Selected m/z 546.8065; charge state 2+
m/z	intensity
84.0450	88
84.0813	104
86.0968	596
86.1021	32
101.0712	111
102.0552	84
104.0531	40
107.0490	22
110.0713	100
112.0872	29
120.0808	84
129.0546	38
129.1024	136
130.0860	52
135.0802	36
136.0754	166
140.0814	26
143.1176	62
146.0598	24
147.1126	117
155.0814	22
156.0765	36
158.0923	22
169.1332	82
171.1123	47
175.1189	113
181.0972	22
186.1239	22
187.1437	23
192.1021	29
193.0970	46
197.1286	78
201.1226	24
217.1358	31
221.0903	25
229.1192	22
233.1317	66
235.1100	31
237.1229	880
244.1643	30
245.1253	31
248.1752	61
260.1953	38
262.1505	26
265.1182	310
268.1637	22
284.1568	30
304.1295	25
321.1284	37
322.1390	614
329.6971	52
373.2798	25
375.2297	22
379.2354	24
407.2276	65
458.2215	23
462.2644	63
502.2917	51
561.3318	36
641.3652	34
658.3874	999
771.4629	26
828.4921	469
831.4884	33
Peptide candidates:
#1 TYGLPVSISR (confidence 0.99)
Modified residues: none | Intensity explained: 73% | Bond coverage: 8 of 9 | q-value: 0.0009 | Residues whose order the peaks leave open: T1-Y2
Ion assignments:
imm(L/I)	86.0968
imm(R-NH3)	112.0872
imm(Y)	136.0754
internal-GL-CO	143.1176
y1-NH3	158.0923
internal-PV-CO	169.1332
internal-GL	171.1123
y1	175.1189
internal-YG-CO	193.0970
internal-PV	197.1286
internal-SI	201.1226
internal-YG	221.0903
a2	237.1229
y2-NH3	245.1253
y2	262.1505
b2	265.1182
internal-GLP	268.1637
b3-H2O	304.1295
b3	322.1390
y6++	329.6971
y3	375.2297
y4	462.2644
y5	561.3318
y6-NH3	641.3652
y6	658.3874
y7	771.4629
y8	828.4921

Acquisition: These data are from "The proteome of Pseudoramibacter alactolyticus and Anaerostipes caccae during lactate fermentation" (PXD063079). The study covers Anaerostipes caccae and Pseudoramibacter alactolyticus. Mid-exponential cell pellets lysed by bead beating in deoxycholate/B-PER, TCA precipitation, reduction/alkylation, trypsin digestion, C18 tip cleanup; label-free nanoLC-MS/MS on Q Exactive, C18, positive mode, Top10 DDA. Recorded for this sample: material: cells; time: mid-exponential phase. Enzyme used for proteolysis: trypsin. Instrument = Q Exactive; fragmentation = HCD.